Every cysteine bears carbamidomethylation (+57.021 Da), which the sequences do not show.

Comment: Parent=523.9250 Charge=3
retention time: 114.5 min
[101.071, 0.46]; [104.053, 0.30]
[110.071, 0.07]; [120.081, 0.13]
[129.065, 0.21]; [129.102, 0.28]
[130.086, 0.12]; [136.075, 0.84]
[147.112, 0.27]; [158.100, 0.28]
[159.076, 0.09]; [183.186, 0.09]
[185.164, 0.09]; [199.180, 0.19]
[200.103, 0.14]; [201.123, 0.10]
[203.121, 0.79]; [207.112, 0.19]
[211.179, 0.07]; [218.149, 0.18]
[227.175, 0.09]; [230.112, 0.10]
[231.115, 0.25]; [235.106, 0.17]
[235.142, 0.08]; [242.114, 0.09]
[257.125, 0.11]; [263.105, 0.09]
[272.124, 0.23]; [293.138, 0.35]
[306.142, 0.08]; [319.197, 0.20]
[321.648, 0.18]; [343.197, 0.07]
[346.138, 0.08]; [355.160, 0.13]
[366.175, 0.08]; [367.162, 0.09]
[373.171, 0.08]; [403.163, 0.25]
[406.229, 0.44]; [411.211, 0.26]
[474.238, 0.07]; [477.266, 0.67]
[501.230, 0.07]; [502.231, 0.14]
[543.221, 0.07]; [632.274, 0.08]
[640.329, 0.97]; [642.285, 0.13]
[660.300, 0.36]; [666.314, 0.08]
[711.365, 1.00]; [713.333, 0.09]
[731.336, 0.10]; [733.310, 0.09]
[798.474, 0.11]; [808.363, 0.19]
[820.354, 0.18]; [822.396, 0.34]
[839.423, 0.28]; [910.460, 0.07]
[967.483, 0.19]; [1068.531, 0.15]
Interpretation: MVGDVTGAQAYASTAK
Posterior probability: 0.99
Mods: none
Molecular formula: C66H108N18O24S
Monoisotopic mass: 1568.7505 Da
Observed mass: 1568.753 Da
Order taken from the database: M1-V2, G3-D4
Fragment annotation:
- imm Q, 101.071
- imm M, 104.053
- internal-GA, 129.065
- y1-H2O, 129.102
- y1-NH3, 130.086
- imm Y, 136.075
- y1, 147.112
- internal-TG, 159.076
- internal-AQ, 200.103
- y2-NH3, 201.123
- a2, 203.121
- internal-AY-CO, 207.112
- y2, 218.149
- internal-TGA, 230.112
- b2, 231.115
- internal-AY, 235.106
- internal-GAQ, 257.125
- internal-VGD, 272.124
- internal-AYA, 306.142
- y3, 319.197
- internal-GDVT, 373.171
- b4, 403.163
- y4, 406.229
- y8-H2O++, 411.211
- a5, 474.238
- y5, 477.266
- b5, 502.231
- y6, 640.329
- b7-H2O, 642.285
- b7, 660.300
- y7, 711.365
- b8-H2O, 713.333
- b8, 731.336
- y8-NH3, 822.396
- y8, 839.423
- y9, 910.460
- y10, 967.483
- y11, 1068.531

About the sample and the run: The biological material was derived from Homo sapiens. The sample: fraction: 04. Digestion protease: trypsin. The fragmentation method was HCD.